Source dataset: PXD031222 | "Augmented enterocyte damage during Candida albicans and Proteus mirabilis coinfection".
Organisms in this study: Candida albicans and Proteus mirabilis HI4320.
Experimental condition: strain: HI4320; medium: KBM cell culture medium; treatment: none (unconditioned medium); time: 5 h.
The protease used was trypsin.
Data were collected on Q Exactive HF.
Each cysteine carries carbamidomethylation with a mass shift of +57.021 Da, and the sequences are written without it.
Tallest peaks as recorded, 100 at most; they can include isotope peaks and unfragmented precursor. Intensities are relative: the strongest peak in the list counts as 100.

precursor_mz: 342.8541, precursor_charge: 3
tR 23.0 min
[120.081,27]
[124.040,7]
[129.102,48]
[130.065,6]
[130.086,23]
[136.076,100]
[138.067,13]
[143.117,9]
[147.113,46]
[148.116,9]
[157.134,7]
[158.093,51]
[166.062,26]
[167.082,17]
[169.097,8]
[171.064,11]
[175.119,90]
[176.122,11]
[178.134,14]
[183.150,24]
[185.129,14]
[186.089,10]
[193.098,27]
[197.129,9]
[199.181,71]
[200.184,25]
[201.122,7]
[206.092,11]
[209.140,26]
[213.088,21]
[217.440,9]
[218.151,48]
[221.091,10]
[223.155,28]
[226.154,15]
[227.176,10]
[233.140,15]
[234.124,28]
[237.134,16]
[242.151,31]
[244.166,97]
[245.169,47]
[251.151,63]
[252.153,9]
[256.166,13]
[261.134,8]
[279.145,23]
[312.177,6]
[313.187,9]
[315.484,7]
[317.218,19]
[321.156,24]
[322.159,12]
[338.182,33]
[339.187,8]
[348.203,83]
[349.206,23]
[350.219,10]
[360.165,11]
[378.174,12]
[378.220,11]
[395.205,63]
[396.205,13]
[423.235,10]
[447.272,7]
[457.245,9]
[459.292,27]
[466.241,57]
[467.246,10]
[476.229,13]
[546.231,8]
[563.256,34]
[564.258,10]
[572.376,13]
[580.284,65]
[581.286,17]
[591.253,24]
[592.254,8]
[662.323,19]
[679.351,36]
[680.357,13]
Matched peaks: 175.119 -> y1 +R, 338.182 -> y2 +Y, 395.205 -> y3 +G, 466.241 -> y4 +A, 580.284 -> y5 +N, 679.351 -> y6 +V, 348.203 -> b3 +PLH, 447.272 -> b4 +V, 158.093 -> y1-NH3, 321.156 -> y2-NH3, 378.174 -> y3-NH3, 563.256 -> y5-NH3, 662.323 -> y6-NH3, 183.150 -> a2, 186.089 -> int. NA, 193.098 -> int. GY-CO, 209.140 -> int. HV-CO, 221.091 -> int. GY, 223.155 -> int. LH-CO, 237.134 -> int. HV, 251.151 -> int. LH, 350.219 -> int. LHV, 136.076 -> imm Y, 176.122 -> y1 isotope, 252.153 -> int. LH isotope, 322.159 -> y2-NH3 isotope, 339.187 -> y2 isotope, 349.206 -> b3 isotope, 396.205 -> y3 isotope, 467.246 -> y4 isotope, 564.258 -> y5-NH3 isotope, 581.286 -> y5 isotope, 680.357 -> y6 isotope
Best match: PLHVNAGYR - near certain, 99%
Calculated monoisotopic mass: 1025.5407 Da | Intensity explained: 52% | Protein: Exported protein (PMI1739, B4EZ36) | Protein's organism: Proteus mirabilis | Observed mass: 1025.540 Da | Residues whose order the peaks leave open: P1-H3